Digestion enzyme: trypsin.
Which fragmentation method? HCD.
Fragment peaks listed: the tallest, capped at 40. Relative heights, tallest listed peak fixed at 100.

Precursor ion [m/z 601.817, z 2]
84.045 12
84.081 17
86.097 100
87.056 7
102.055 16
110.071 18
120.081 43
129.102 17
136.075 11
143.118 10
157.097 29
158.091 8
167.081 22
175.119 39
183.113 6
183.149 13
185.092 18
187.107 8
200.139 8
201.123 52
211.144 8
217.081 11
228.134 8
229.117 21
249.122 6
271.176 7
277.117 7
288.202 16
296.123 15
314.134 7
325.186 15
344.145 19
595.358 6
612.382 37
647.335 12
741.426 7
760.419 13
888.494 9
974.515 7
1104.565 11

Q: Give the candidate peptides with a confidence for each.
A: DLDVITEELR [confident]

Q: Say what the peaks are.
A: 84.045 [E-H2O immonium], 86.097 [L/I immonium], 102.055 [E immonium], 158.091 [y1-NH3+], 175.119 [y1+], 201.123 [a2+], 229.117 [b2+], 271.176 [y2-NH3+], 288.202 [y2+], 344.145 [b3+], 647.335 [y5+], 760.419 [y6+], 974.515 [y8+]

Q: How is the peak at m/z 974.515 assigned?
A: That's y8+ at m/z 974.515, in other words the last 8 residues (DVITEELR), charge 1+.

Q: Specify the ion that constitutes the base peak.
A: That peak, m/z 86.097, is L/I immonium: the immonium ion of leucine or isoleucine.

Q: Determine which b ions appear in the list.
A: b2 and b3.

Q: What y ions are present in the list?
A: y1, y2, y5, y6 and y8.